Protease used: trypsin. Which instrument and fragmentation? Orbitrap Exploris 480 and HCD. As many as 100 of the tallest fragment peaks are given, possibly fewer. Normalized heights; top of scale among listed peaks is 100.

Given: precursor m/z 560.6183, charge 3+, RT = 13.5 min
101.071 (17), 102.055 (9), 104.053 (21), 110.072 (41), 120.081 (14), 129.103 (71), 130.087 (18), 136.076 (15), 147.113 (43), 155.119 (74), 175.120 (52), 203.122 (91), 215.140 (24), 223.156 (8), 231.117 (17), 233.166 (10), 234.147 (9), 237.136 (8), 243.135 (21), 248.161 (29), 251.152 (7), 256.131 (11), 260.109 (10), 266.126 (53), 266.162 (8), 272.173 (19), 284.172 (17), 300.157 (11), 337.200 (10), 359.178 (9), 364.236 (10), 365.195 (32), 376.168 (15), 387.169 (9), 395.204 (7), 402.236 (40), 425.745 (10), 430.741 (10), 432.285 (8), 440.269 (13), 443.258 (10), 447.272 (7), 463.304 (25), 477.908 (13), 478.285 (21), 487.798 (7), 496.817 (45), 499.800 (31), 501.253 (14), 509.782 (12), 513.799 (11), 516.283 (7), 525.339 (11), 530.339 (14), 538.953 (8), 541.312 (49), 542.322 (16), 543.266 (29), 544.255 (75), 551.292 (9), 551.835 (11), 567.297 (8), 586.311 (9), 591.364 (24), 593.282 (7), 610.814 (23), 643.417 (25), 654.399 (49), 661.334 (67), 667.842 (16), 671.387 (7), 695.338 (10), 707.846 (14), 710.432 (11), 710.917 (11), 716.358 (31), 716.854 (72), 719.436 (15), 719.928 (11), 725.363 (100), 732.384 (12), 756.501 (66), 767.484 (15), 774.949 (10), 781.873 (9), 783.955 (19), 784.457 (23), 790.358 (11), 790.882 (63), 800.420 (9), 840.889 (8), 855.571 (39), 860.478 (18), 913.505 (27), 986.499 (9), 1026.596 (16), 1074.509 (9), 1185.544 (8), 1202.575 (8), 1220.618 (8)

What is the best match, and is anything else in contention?
VMQTSDTVDRDAITK
Probability correct: 99%

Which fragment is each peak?
725.363 is y_13++ | 203.122 is a_2 | 716.854 is b_13++ | 129.103 is y_1-H2O | 661.334 is y_12++ | 790.882 is y_14++ | 147.113 is y_1 | 716.358 is y_13-H2O++ | 248.161 is y_2 | 610.814 is y_11++ | 104.053 is imm M | 130.087 is y_1-NH3 | 231.117 is b_2 | 101.071 is imm Q | 707.846 is b_13-H2O++ | 509.782 is y_9++ | 300.157 is int DAI | 800.420 is y_7-H2O | 781.873 is y_14-H2O++ | 359.178 is b_3 | 432.285 is y_4 | 1220.618 is y_11 | 567.297 is y_10++

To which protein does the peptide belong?
Flagellar basal-body rod protein, putative (DVU_0512, Q72EQ7, Nitratidesulfovibrio vulgaris), residues 241 to 255.

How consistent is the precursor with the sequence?
m/z calculated: 560.6138. Resulting error: +8.0 ppm.

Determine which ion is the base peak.
The signal at m/z 725.363 is annotated y_13++: the last 13 residues (QTSDTVDRDAITK), charge 2+.